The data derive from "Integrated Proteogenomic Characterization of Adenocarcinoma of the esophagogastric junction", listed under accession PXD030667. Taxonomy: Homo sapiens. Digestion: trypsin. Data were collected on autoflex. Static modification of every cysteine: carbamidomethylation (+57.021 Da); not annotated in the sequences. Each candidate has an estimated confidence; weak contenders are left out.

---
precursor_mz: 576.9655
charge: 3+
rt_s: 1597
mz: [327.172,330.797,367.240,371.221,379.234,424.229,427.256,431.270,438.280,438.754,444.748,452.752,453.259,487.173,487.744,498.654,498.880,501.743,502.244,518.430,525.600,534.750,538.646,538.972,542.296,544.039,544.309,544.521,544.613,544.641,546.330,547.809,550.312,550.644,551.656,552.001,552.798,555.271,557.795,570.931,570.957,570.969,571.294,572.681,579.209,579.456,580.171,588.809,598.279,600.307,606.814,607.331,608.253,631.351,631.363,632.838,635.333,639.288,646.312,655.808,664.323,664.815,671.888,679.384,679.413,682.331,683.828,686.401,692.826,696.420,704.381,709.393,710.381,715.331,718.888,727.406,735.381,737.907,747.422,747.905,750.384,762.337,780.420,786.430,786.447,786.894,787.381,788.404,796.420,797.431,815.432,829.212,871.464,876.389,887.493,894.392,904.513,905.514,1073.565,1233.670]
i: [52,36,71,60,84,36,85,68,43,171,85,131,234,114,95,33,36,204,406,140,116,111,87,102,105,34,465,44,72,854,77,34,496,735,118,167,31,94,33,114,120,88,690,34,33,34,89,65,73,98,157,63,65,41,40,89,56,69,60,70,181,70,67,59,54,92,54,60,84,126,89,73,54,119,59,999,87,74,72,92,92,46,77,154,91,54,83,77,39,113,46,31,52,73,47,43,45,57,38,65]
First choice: RPLAPSGRS[Phospho]PVEGLGR (prob. 90%)
Mods: phosphorylation on S9 | Intensity explained: 39% | Backbone bonds with an ion: 8 of 15 | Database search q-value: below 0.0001 | Observed mass: 1727.875 Da | Residues the ladder does not order: P2-L3, P5-G7, P10-E12, L14-R16
Peak identities: y7 at 727.41, y8 at 894.39, y12++ at 646.31, y15++ at 786.89, b3 at 367.24, b4 at 438.28, b7 at 679.38, b9++ at 501.74, b12++ at 664.32, b13++ at 692.83, y7-H2O at 709.39, y7-NH3 at 710.38, y8-H3PO4 at 796.42, y8-H2O at 876.39, y13-H3PO4++ at 632.84, y15-H3PO4++ at 737.91, b9-H3PO4 at 904.51, b9-H3PO4++ at 452.75, b12-NH3++ at 655.81, b13-H2O++ at 683.83, prec-H3PO4+++ at 544.31, prec-H2O+++ at 570.97, prec-NH3+++ at 571.29, int. PLAP at 379.23, prec-H3PO4+++ isotope at 544.64